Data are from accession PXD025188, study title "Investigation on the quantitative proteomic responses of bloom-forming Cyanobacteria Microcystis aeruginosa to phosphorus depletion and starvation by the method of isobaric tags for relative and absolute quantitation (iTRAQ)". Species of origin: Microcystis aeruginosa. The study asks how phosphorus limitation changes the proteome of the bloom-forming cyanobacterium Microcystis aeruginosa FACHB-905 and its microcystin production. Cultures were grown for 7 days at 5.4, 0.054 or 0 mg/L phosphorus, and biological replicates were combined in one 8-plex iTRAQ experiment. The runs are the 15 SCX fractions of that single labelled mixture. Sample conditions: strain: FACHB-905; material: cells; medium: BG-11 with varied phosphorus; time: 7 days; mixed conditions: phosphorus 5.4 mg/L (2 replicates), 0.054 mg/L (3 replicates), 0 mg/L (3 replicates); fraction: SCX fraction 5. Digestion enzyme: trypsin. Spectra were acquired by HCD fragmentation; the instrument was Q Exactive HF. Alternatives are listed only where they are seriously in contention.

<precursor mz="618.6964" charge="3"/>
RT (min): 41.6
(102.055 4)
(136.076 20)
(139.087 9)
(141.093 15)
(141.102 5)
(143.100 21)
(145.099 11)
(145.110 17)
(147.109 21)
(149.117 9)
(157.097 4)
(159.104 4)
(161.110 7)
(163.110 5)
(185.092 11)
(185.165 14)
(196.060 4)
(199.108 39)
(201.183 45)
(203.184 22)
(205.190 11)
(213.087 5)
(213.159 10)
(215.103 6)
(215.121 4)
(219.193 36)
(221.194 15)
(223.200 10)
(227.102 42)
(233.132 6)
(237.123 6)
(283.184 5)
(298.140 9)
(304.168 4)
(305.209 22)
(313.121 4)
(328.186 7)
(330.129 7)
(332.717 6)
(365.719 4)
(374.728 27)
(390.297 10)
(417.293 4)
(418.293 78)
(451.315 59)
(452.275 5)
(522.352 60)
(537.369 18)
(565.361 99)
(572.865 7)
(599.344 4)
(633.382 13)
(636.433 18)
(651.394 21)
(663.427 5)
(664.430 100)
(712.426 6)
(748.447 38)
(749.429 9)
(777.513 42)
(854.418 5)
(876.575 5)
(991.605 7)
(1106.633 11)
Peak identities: 102.055 imm. E, 185.092 internal DP-CO, 185.165 internal VL-CO, 199.108 internal PE-CO, 213.087 internal DP, 213.159 internal VL, 215.103 internal VD, 227.102 internal PE, 298.140 internal PEA, 305.209 tag ion, 328.186 internal LVD, 330.129 internal VDD, 365.719 y4-H2O++, 374.728 y4++, 390.297 a1+, 418.293 b1+, 451.315 y1+, 522.352 y2+, 537.369 a2+, 565.361 b2+, 633.382 y3-H2O+, 636.433 a3+, 651.394 y3+, 664.430 b3+, 748.447 y4+, 777.513 b4+, 876.575 b5+, 991.605 b6+, 1106.633 b7+
Candidate: [+304.2054]-LFVLVDDPEAK[+304.2054], probability 99%
Modifications: an iTRAQ 8-plex tag on the N-terminus and an iTRAQ 8-plex tag on K11; Elemental formula: C72[13C]14H140N18[15N]2O24; Precursor mass error: -4.6 ppm; Cleavages seen: 10 of 10; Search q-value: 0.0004; Measured neutral mass: 1853.067 Da